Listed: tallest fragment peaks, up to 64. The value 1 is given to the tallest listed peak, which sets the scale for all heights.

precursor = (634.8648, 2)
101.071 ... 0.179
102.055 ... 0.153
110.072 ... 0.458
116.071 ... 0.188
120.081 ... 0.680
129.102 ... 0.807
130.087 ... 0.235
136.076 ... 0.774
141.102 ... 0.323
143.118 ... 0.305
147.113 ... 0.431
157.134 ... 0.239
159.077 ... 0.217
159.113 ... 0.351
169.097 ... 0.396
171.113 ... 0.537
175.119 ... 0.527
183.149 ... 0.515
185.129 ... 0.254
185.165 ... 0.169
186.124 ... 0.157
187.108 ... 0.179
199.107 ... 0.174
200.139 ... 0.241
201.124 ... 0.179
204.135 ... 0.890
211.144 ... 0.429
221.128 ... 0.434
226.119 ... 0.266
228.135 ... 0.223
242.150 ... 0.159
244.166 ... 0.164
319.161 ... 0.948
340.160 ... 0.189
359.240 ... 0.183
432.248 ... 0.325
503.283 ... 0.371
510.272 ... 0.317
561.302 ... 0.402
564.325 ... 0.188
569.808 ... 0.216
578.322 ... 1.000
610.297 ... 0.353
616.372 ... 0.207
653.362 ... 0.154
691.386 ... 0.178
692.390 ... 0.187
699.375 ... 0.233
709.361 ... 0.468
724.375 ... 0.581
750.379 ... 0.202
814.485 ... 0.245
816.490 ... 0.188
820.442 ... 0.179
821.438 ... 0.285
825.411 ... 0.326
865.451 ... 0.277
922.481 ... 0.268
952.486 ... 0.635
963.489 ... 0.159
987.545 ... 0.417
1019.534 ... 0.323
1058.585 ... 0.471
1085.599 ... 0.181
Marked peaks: 129.102 -> y1-H2O; 130.087 -> y1-NH3; 147.113 -> y1; 183.149 -> a2; 186.124 -> y2-H2O; 187.108 -> y2-NH3; 204.135 -> y2; 211.144 -> b2; 226.119 -> PAG internal; 319.161 -> y3; 340.160 -> PAGN internal; 432.248 -> y4; 503.283 -> y5; 569.808 -> y12-NH3²⁺; 578.322 -> y12²⁺; 616.372 -> y6; 653.362 -> b7; 816.490 -> y8; 987.545 -> y10; 1058.585 -> y11
Assignment: LPAGNSLLAIN(deam)GK
Est. probability: 99%
Molecular formula: C56H97N15O18
Theoretical neutral mass: 1267.7136 Da
Intensity explained: 38%
Backbone bonds with an ion: 10 of 12
Neutral mass: 1267.715 Da
Residues the ladder does not order: G4-N5, S6-L7

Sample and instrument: Sample from Maribacter sp. MAR_2009_72. The sample: strain: MAR_2009_72 (DSM 29384); material: cells; medium: HaHa_100V with 0.3 g/L casamino acids; treatment: galactose; dose: 2 g/L; time: harvest at OD600 0.25. The sample was digested using trypsin. Instrument used: Q Exactive HF. Fragmentation used: HCD.